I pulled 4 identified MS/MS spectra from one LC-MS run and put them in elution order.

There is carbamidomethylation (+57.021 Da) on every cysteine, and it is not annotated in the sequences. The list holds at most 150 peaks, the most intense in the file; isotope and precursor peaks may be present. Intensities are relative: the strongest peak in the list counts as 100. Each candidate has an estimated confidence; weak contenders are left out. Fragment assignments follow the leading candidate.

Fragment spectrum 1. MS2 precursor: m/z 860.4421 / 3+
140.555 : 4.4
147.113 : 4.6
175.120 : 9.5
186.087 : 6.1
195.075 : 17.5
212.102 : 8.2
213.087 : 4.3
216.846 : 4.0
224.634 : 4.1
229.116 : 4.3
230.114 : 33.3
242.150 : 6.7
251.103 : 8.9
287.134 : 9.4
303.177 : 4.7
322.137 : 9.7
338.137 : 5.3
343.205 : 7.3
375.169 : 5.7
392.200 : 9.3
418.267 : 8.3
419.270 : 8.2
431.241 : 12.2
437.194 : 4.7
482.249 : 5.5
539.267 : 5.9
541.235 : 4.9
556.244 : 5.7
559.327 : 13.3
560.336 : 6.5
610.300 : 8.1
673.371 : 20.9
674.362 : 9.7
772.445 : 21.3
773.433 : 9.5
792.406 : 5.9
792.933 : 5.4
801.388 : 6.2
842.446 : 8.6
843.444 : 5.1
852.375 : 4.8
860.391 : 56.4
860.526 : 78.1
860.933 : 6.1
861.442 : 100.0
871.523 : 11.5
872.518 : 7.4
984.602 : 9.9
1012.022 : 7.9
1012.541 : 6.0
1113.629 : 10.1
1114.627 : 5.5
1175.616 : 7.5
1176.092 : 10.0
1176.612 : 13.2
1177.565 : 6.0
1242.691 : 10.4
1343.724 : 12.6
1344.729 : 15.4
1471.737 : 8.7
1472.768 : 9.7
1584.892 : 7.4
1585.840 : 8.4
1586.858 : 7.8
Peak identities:
| m/z | ion |
|---|---|
| 175.12 | y(1) |
| 303.18 | y(2) |
| 431.24 | y(3) |
| 559.33 | y(4) |
| 673.37 | y(5) |
| 772.45 | y(6) |
| 871.52 | y(7) |
| 984.60 | y(8) |
| 1113.63 | y(9) |
| 1242.69 | y(10) |
| 1343.72 | y(11) |
| 1584.89 | y(13) |
| 792.93 | y(13)++ |
| 1175.62 | y(21)++ |
| 230.11 | b(2) |
| 287.13 | b(3) |
| 212.10 | b(2)-H2O |
| 213.09 | b(2)-NH3 |
| 541.24 | b(6)-H2O |
| 186.09 | QG internal |
| 242.15 | LQ internal |
| 251.10 | SY internal |
| 338.14 | SSY internal |
| 1114.63 | y(9) iso1 |
| 1344.73 | y(11) iso1 |
Assignment: TQGGSQSSYVLQTEELVVNKQQR
Probability correct: 99%

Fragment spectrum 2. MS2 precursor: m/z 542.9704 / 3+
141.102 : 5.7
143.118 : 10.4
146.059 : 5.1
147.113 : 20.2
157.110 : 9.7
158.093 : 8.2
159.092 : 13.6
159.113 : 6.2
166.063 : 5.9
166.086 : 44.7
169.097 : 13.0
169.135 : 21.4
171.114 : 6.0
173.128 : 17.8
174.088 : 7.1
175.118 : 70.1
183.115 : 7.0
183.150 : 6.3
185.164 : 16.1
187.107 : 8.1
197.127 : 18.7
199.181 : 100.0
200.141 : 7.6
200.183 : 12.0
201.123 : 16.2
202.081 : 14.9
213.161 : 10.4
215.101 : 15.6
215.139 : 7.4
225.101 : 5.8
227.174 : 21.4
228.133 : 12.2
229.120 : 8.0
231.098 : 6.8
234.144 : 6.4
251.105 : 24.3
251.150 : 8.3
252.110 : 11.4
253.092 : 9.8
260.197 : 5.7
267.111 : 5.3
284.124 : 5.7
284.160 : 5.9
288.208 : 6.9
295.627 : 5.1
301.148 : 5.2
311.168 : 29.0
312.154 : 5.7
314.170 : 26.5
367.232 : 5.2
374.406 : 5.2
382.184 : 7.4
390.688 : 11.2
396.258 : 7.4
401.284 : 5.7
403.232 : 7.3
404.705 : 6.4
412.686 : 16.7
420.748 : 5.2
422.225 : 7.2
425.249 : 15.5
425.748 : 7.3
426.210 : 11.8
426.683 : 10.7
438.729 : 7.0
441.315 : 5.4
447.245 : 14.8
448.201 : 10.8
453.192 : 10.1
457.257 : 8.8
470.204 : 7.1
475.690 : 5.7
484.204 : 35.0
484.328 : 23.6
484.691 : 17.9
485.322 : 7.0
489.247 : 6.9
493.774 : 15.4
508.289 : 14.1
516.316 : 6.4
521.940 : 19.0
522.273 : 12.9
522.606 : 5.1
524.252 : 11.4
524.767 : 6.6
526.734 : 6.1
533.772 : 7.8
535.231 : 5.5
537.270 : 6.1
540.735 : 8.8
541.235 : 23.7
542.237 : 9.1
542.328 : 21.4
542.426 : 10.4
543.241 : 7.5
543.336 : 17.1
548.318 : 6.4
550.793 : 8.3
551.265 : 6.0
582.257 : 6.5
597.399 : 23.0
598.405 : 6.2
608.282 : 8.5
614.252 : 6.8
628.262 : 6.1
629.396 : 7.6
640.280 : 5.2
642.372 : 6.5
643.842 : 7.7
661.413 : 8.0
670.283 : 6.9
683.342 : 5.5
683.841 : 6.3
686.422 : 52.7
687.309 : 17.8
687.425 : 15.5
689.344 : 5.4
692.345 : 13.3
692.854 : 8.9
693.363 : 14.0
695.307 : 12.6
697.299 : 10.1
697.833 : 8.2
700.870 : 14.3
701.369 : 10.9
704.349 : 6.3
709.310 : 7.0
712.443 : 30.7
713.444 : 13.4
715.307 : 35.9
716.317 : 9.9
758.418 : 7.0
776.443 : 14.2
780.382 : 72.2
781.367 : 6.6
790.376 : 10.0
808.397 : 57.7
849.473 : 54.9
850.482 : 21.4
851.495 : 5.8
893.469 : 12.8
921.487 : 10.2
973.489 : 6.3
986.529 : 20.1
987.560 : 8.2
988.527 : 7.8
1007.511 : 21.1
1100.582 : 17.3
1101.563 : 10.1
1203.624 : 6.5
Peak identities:
| m/z | ion |
|---|---|
| 175.12 | y(1) |
| 403.23 | y(3) |
| 516.32 | y(4) |
| 629.40 | y(5) |
| 686.42 | y(6) |
| 849.47 | y(7) |
| 425.25 | y(7)++ |
| 986.53 | y(8) |
| 493.77 | y(8)++ |
| 1100.58 | y(9) |
| 550.79 | y(9)++ |
| 643.84 | y(11)++ |
| 700.87 | y(12)++ |
| 227.17 | b(2) |
| 157.11 | y(1)-H2O |
| 158.09 | y(1)-NH3 |
| 692.35 | y(12)-NH3++ |
| 199.18 | a(2) |
| 301.15 | NSV internal |
| 200.18 | a(2) iso1 |
| 425.75 | y(7)++ iso1 |
| 687.43 | y(6) iso1 |
| 701.37 | y(12)++ iso1 |
| 850.48 | y(7) iso1 |
Assignment: LINSVNHYGLLIDR
Probability correct: 99%

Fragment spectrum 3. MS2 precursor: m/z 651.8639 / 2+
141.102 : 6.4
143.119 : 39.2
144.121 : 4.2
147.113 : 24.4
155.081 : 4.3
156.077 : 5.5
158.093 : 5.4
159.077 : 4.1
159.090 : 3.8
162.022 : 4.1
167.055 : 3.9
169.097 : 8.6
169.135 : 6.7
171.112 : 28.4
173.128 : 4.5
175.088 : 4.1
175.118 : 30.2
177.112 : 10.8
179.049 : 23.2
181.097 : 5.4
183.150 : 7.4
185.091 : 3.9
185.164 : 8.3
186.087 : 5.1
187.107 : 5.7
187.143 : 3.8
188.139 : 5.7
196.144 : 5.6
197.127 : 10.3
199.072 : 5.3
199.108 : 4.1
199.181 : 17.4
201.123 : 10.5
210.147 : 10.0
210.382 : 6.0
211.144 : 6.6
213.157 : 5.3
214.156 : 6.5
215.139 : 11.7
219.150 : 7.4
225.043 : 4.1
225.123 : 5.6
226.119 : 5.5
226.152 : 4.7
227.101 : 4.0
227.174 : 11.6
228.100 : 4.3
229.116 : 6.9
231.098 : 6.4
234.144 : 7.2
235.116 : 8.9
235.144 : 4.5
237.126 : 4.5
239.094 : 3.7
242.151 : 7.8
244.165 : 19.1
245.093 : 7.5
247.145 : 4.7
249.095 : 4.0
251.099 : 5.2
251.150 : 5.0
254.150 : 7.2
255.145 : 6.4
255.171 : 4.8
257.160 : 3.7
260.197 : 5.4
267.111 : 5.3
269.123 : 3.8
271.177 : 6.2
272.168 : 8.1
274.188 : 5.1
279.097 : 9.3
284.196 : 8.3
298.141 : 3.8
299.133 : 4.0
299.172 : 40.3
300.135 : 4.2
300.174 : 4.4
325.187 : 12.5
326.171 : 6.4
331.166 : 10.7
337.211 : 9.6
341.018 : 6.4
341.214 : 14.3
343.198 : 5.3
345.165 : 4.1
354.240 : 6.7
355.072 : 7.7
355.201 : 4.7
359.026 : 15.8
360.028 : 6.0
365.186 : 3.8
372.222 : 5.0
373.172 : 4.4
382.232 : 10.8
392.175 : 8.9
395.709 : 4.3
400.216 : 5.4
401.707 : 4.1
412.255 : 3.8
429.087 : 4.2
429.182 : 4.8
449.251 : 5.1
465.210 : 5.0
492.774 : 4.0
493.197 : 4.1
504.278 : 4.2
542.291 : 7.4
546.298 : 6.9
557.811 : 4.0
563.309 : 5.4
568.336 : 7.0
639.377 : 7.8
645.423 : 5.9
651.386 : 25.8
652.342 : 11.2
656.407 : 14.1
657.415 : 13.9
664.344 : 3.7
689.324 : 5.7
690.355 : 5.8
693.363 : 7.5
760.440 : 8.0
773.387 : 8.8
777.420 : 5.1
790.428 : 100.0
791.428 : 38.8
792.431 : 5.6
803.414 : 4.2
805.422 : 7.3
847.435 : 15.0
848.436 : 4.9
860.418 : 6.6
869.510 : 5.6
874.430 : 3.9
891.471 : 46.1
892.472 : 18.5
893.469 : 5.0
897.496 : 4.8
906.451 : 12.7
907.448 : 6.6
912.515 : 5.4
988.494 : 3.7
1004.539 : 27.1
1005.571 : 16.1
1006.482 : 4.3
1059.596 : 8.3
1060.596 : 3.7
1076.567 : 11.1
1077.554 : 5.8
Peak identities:
| m/z | ion |
|---|---|
| 175.12 | y(1) |
| 274.19 | y(2) |
| 504.28 | y(4) |
| 906.45 | y(8) |
| 1076.57 | y(10) |
| 227.17 | b(2) |
| 284.20 | b(3) |
| 158.09 | y(1)-NH3 |
| 257.16 | y(2)-NH3 |
| 199.18 | a(2) |
| 907.45 | y(8) iso1 |
Assignment: ILGLTDSVTEVR
Probability correct: 90%

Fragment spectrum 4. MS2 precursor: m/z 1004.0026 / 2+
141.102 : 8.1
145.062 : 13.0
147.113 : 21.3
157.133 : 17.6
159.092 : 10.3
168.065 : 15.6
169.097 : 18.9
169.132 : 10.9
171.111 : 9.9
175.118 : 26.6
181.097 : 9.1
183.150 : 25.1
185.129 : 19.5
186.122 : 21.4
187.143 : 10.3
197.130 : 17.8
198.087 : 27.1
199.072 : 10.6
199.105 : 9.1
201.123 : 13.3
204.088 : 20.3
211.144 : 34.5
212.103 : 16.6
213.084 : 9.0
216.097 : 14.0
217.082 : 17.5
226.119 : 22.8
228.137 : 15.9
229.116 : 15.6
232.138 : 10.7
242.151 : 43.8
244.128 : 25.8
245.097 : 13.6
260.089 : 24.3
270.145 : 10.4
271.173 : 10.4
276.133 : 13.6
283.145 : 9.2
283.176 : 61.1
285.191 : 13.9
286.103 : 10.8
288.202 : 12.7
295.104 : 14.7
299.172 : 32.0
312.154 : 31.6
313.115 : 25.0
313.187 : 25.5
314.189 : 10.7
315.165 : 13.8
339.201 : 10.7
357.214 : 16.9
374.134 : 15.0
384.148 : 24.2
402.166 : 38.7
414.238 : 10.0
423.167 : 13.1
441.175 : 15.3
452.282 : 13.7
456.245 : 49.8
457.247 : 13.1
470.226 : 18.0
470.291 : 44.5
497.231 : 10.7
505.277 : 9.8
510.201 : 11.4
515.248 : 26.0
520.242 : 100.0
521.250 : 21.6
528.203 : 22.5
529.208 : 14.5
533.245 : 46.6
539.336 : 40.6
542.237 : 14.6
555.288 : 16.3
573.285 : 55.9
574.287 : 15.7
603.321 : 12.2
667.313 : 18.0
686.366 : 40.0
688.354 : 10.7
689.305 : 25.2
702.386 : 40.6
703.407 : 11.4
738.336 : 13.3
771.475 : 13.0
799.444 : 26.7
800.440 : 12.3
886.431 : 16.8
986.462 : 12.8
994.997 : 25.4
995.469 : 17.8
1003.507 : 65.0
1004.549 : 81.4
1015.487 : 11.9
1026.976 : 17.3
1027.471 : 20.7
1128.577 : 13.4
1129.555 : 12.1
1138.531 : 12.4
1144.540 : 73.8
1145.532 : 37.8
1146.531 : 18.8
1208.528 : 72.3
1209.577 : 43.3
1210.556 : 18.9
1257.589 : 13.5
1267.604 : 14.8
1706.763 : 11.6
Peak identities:
| m/z | ion |
|---|---|
| 147.11 | y(1) |
| 520.24 | y(4) |
| 667.31 | y(5) |
| 738.34 | y(6) |
| 1208.53 | y(10) |
| 217.08 | b(2) |
| 573.29 | b(5) |
| 686.37 | b(6) |
| 799.44 | b(7) |
| 456.25 | y(4)-CH4SO |
| 1144.54 | y(10)-CH4SO |
| 199.07 | b(2)-H2O |
| 312.15 | b(3)-H2O |
| 555.29 | b(5)-H2O |
| 995.00 | precursor-H2O++ |
| 995.47 | precursor-NH3++ |
| 357.21 | IKD internal |
| 374.13 | PM[Oxidation]E internal |
| 542.24 | PNVCA internal |
| 689.31 | PNVCAF internal |
| 457.25 | y(4)-CH4SO iso1 |
| 521.25 | y(4) iso1 |
| 574.29 | b(5) iso1 |
Assignment: DTIKDLLPNVCAFPM[Oxidation]EK
Probability correct: 99%

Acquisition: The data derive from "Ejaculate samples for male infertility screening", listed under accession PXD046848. Sampled organism(s): Homo sapiens. The study compares the proteome of whole ejaculate with the proteomes of seminal plasma and spermatozoa separated from the same ejaculate. The aim is to judge whether ejaculate can serve as a simple specimen for protein markers of male fertility. Semen came from three healthy normozoospermic fertile donors; each fraction was measured by label-free shotgun proteomics with technical replicate injections. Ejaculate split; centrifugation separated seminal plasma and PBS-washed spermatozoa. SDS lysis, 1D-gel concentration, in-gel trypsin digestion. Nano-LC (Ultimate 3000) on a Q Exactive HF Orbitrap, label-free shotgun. Sample conditions: material: whole ejaculate; clinical group: healthy normozoospermic fertile. Cleavage enzyme: trypsin. The instrument in this experiment was Q Exactive HF.